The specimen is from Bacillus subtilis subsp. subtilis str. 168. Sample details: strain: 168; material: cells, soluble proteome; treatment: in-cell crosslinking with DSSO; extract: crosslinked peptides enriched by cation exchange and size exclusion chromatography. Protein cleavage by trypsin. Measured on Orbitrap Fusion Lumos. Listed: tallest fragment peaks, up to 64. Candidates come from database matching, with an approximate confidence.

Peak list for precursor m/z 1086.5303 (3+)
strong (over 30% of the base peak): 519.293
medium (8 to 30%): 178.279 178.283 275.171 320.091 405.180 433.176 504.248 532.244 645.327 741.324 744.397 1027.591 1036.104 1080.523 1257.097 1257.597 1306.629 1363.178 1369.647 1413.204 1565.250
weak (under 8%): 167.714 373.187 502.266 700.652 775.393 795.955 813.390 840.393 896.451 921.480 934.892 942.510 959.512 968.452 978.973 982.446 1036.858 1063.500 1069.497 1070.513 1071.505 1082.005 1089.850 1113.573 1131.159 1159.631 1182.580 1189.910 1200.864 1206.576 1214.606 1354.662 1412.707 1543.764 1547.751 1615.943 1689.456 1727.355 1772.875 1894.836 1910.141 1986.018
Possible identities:
  GDM[+15.9949]IVLFSDGVTEC[+71.0371]RTENGFLERPDLQK via the M+1 peak - weak
Fragment assignments:
- y2, 275.17
- y22 2+, 1306.63
- y23 2+, 1363.18
- y24 2+, 1412.71
- b3, 320.09
- b4, 433.18
- b5, 532.24
- b6, 645.33
- y23-NH3 2+, 1354.66
- a4, 405.18
- a5, 504.25
- parent-NH3 3+, 1080.52
- y24 2+ iso1, 1413.20